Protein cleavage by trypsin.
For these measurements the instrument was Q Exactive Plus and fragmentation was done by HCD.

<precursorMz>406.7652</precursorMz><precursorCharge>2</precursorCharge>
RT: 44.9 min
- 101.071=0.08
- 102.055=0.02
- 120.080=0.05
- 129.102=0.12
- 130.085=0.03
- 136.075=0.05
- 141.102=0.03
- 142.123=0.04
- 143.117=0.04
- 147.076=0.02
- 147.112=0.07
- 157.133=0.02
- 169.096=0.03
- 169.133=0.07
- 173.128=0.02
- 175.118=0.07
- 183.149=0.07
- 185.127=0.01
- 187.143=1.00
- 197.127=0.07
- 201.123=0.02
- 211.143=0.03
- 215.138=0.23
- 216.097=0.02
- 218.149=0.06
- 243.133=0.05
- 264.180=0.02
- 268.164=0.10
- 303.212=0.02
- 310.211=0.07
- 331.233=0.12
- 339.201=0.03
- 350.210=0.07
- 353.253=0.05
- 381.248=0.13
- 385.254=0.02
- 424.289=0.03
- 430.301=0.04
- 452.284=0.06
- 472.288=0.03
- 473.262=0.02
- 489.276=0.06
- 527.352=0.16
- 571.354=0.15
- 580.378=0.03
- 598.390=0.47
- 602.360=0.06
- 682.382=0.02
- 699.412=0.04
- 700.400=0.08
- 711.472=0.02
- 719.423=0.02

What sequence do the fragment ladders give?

The precursor appears at m/z 406.7652 with charge 2+; its neutral mass is 811.516 Da.

y-ion ladder, read starting at the C-terminus, from H2O plus a proton (19.018):
y1 147.112: +128.094 = K
y2 218.149: +71.037 = A
y3 331.233: +113.084 = L/I
y4 430.301: +99.068 = V
y5 527.352: +97.051 = P
y6 598.390: +71.038 = A
y7 711.472: +113.082 = L/I
Subtract the last y ion from the whole peptide (MH+): 101.05 = T

The peptide assignment is TIAPVLAK, for which the calculated mass is 811.517 Da. The masses do not tell L from I, so that choice is not read from the ladders.

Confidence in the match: 0.99
Marked peaks: 147.112 -> y1 | 218.149 -> y2 | 331.233 -> y3 | 430.301 -> y4 | 527.352 -> y5 | 264.180 -> y5++ | 598.390 -> y6 | 711.472 -> y7 | 215.138 -> b2 | 129.102 -> y1-H2O | 130.085 -> y1-NH3 | 201.123 -> y2-NH3 | 197.127 -> b2-H2O | 268.164 -> b3-H2O | 187.143 -> a2 | 141.102 -> internal AP-CO | 157.133 -> internal IA-CO | 169.096 -> internal AP | 185.127 -> internal IA | 310.211 -> internal PVL | 381.248 -> internal IAPV